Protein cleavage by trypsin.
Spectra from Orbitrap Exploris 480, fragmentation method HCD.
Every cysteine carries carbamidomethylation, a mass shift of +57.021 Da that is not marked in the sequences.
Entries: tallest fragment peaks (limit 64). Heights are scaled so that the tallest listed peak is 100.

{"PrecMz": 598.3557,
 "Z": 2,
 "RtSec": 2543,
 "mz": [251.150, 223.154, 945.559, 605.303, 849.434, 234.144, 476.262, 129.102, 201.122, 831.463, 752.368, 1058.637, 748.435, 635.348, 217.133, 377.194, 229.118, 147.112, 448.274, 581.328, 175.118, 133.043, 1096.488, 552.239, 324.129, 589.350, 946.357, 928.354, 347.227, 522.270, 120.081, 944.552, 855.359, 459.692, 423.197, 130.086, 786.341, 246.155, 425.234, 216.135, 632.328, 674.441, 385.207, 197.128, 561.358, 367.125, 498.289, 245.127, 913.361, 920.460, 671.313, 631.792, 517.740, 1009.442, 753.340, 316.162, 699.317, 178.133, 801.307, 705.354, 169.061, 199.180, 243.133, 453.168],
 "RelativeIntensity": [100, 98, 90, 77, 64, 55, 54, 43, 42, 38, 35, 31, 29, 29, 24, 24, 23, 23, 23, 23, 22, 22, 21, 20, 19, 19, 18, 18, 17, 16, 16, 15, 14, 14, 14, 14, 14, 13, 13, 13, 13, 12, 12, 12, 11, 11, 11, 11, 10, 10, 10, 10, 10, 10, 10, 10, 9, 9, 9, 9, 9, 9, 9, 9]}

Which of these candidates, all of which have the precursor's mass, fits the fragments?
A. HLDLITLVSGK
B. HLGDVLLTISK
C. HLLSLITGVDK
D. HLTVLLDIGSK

Candidate B.

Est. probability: 99%
Annotation: 251.150 (b2); 223.154 (a2); 945.559 (y9); 234.144 (y2); 129.102 (y1-H2O); 201.122 (internal IS); 831.463 (b8-H2O); 1058.637 (y10); 748.435 (b7); 635.348 (b6); 147.112 (y1); 448.274 (y4); 589.350 (p-H2O(2+)); 347.227 (y3); 522.270 (b5); 944.552 (b9-H2O); 423.197 (b4); 130.086 (y1-NH3); 216.135 (y2-H2O); 674.441 (y6); 385.207 (internal LGDV); 561.358 (y5)